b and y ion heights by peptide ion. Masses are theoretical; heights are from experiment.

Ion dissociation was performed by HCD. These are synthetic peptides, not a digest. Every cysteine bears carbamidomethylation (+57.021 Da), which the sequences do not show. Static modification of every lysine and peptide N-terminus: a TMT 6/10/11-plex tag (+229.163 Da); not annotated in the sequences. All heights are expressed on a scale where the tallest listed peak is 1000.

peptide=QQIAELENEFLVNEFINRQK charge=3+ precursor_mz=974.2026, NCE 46
1376.785 <40> (y9)
1284.663 <40> (b9)
1277.716 <70> (y8)
1155.621 <70> (b8)
1041.578 <140> (b7)
1034.631 <50> (y6)
912.535 <210> (b6)
887.562 <30> (y5)
799.451 <800> (b5)
670.409 <450> (b4)
660.435 <30> (y3)
599.371 <460> (b3)
582.340 <50> (y7++)
504.334 <200> (y2)
486.287 <1000> (b2)
376.276 <250> (y1)
358.229 <840> (b1)
120.081 <450> (F immonium)

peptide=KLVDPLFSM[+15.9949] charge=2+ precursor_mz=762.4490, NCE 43
914.608 <130> (b4)
799.581 <30> (b3)
700.512 <70> (b2)
587.428 <140> (b1)
562.876 <70> (b6++)
506.334 <160> (b5++)
457.807 <1000> (b4++)
400.154 <20> (y3)
253.085 <180> (y2)
166.053 <190> (y1)

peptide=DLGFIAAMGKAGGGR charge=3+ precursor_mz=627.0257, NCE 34
917.529 <195> (b7)
852.979 <317> (b14++)
846.492 <268> (b6)
831.500 <195> (y7)
824.468 <98> (b13++)
775.455 <439> (b5)
767.940 <1000> (y14++)
767.447 <244> (b11++)
731.928 <293> (b10++)
711.398 <634> (y13++)
662.371 <805> (b4)
609.353 <244> (y11++)
552.811 <171> (y10++)
517.292 <268> (y9++)
515.303 <171> (b3)
481.774 <171> (y8++)
458.281 <268> (b2)
417.220 <122> (y5)
346.183 <146> (y4)
345.197 <537> (b1)
175.119 <390> (y1)

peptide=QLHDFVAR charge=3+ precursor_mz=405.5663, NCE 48
607.320 <36> (y5)
492.293 <89> (y4)
471.313 <179> (b2)
362.203 <54> (b4++)
358.229 <1000> (b1)
345.224 <71> (y3)
304.690 <36> (b3++)
246.156 <107> (y2)
175.119 <393> (y1)
120.081 <286> (F immonium)

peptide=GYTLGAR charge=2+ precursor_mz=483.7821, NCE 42
721.408 <430> (b5)
680.373 <50> (y6)
664.387 <180> (b4)
551.303 <620> (b3)
517.309 <100> (y5)
450.255 <330> (b2)
416.262 <100> (y4)
303.178 <70> (y3)
287.192 <180> (b1)
246.156 <50> (y2)
175.119 <1000> (y1)

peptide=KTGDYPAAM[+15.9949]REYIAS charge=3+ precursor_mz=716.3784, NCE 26
1287.604 <110> (y11)
1124.541 <60> (y10)
1023.588 <40> (b5)
986.024 <50> (b13++)
929.482 <30> (b12++)
860.524 <20> (b4)
705.379 <30> (b9++)
631.861 <40> (b8++)
596.342 <60> (b7++)
587.428 <10> (b1)
562.774 <40> (y10++)
560.824 <50> (b6++)
512.297 <240> (b5++)
430.766 <1000> (b4++)
373.252 <10> (b3++)
344.742 <30> (b2++)
294.218 <20> (b1++)
177.087 <50> (y2)
106.050 <20> (y1)

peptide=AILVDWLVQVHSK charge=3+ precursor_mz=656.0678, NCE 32
1366.830 <40> (b10)
1340.752 <10> (y9)
1267.761 <80> (b9)
1139.703 <190> (b8)
1040.634 <360> (b7)
1039.646 <30> (y7)
927.550 <620> (b6)
926.562 <170> (y6)
833.498 <10> (y12++)
827.494 <320> (y5)
795.964 <30> (b12++)
776.956 <10> (y11++)
752.448 <50> (b11++)
741.471 <830> (b5)
699.435 <400> (y4)
670.880 <10> (y9++)
626.444 <170> (b4)
613.366 <90> (y8++)
600.367 <1000> (y3)
527.375 <130> (b3)
520.327 <30> (y7++)
463.785 <180> (y6++)
463.308 <710> (y2)
414.291 <50> (b2)
414.250 <80> (y5++)
376.276 <220> (y1)
350.221 <130> (y4++)
300.687 <430> (y3++)

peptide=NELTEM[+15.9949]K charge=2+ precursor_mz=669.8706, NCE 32
995.528 <161> (y6)
963.465 <97> (b6)
866.485 <387> (y5)
816.430 <677> (b5)
753.401 <323> (y4)
687.387 <323> (b4)
652.354 <194> (y3)
586.340 <677> (b3)
523.311 <258> (y2)
473.256 <1000> (b2)
376.276 <355> (y1)
344.213 <484> (b1)

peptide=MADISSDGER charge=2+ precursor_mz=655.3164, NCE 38
1135.514 <50> (b9)
1006.471 <40> (b8)
949.450 <250> (b7)
878.385 <40> (y8)
834.423 <30> (b6)
763.358 <260> (y7)
747.391 <80> (b5)
660.359 <140> (b4)
650.274 <50> (y6)
563.242 <20> (y5)
547.275 <560> (b3)
432.248 <100> (b2)
361.183 <1000> (y3)
304.162 <20> (y2)
175.119 <480> (y1)

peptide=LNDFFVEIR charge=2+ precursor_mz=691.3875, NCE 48
1039.521 <30> (y8)
965.529 <20> (b6)
866.461 <220> (b5)
810.451 <210> (y6)
719.393 <420> (b4)
663.382 <40> (y5)
572.324 <1000> (b3)
516.314 <30> (y4)
457.297 <110> (b2)
417.246 <40> (y3)
343.254 <150> (b1)
288.203 <570> (y2)
175.119 <660> (y1)

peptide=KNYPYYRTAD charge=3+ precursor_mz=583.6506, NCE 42
1162.516 <110> (y9)
1124.651 <30> (b5)
1048.473 <80> (y8)
885.410 <510> (y7)
864.534 <50> (b3)
788.357 <180> (y6)
701.471 <100> (b2)
644.361 <190> (b6++)
625.294 <120> (y5)
587.428 <70> (b1)
562.829 <710> (b5++)
481.297 <140> (b4++)
462.231 <80> (y4)
443.209 <20> (y7++)
432.771 <1000> (b3++)
351.239 <740> (b2++)
306.130 <40> (y3)
294.218 <210> (b1++)
205.082 <100> (y2)
134.045 <80> (y1)

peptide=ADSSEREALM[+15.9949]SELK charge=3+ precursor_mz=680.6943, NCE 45
1664.800 <160> (b13)
1188.606 <40> (b9)
1075.522 <60> (b8)
1004.485 <110> (b7)
875.442 <100> (b6)
852.470 <20> (y5)
719.341 <550> (b5)
705.434 <530> (y4)
618.402 <460> (y3)
594.807 <110> (b9++)
590.298 <520> (b4)
538.265 <170> (b8++)
503.266 <380> (b3)
502.746 <200> (b7++)
489.360 <700> (y2)
438.225 <390> (b6++)
416.234 <900> (b2)
376.276 <1000> (y1)
301.207 <280> (b1)

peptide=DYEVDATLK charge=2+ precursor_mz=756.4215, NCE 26
1167.646 <200> (y8)
1136.567 <160> (b8)
1023.483 <90> (b7)
1004.583 <100> (y7)
922.436 <80> (b6)
875.540 <270> (y6)
851.398 <920> (b5)
776.472 <350> (y5)
736.371 <210> (b4)
661.445 <1000> (y4)
637.303 <290> (b3)
590.407 <130> (y3)
508.260 <120> (b2)
489.360 <150> (y2)
376.276 <340> (y1)
345.197 <300> (b1)